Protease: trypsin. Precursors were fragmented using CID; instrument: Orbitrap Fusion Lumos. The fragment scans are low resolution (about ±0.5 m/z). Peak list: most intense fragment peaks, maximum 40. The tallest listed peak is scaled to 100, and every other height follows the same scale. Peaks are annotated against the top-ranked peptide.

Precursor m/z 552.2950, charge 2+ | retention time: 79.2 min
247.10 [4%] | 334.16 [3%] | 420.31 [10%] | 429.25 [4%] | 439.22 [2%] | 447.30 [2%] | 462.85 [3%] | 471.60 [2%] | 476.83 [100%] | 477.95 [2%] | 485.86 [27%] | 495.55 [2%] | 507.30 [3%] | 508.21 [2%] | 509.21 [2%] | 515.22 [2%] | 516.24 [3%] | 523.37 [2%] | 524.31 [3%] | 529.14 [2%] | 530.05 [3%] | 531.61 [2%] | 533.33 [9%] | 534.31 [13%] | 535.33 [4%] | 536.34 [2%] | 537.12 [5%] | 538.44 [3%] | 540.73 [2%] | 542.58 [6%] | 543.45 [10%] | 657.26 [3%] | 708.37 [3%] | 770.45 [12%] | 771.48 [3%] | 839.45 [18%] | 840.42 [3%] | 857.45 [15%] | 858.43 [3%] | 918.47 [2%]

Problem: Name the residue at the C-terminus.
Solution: D, aspartate.

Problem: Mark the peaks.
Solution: y2+ = 247.10 | y3+ = 334.16 | y4+ = 447.30 | b3+ = 657.26 | b4+ = 770.45 | b5+ = 857.45 | y4-H2O+ = 429.25 | b5-H2O+ = 839.45 | precursor-H2O++ = 543.45 | b4+ isotope = 771.48 | b5-H2O+ isotope = 840.42 | b5+ isotope = 858.43

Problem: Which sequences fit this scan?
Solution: (tmt)-YTYLSLD - 95%